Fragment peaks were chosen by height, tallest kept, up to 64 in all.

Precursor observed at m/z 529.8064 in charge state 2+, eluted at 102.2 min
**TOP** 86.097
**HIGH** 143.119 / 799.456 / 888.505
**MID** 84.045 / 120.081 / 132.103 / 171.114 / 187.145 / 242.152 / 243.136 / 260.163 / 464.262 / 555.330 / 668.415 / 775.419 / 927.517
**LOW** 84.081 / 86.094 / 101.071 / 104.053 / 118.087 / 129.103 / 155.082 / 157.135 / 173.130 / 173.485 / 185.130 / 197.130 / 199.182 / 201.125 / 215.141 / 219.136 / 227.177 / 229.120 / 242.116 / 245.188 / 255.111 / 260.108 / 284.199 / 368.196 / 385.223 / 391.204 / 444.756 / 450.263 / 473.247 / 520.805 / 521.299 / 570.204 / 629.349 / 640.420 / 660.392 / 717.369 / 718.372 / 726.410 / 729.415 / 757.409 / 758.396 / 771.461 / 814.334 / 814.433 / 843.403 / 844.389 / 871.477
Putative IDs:
* GLLDRIMQL (confidence 0.99)
Mass error: +2.7 ppm; Intensity explained: 76%; Backbone bonds with an ion: 7 of 8; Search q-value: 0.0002; Protein match: Phenylalanine--tRNA ligase beta subunit (FARSB, Q9NSD9); Residues: 513-521
Peak identities: Q-NH3 immonium 84.045 | L/I immonium 86.097 | Q immonium 101.071 | M immonium 104.053 | y1 132.103 | a2 143.119 | b2 171.114 | int LL-CO 199.182 | int LD-CO 201.125 | int LL 227.177 | int LD 229.120 | y2-H2O 242.152 | y2-NH3 243.136 | int MQ 260.108 | y2 260.163 | b3 284.199 | int LDR 385.223 | y3 391.204 | y7^2 444.756 | b8^2 464.262 | prec-H2O^2 520.805 | prec-NH3^2 521.299 | b5 555.330 | a6 640.420 | y5 660.392 | b6 668.415 | y6-H2O 757.409 | y6-NH3 758.396 | a7 771.461 | y6 775.419 | b7 799.456 | y7-NH3 871.477 | y7 888.505 | b8 927.517

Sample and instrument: Sample organism: Homo sapiens. Sample details: run type: fraction series; strain: SK-N-MC expressing HLA-A*02:01; material: cells; health: Ewing sarcoma; treatment: interferon gamma; dose: 100 IU/mL; time: 24 h; extract: HLA class I peptides (bb7.2 immunoprecipitation); fraction: 3. Data were acquired on peptides that had not been treated with a protease. Spectra were recorded on Orbitrap Fusion using HCD fragmentation.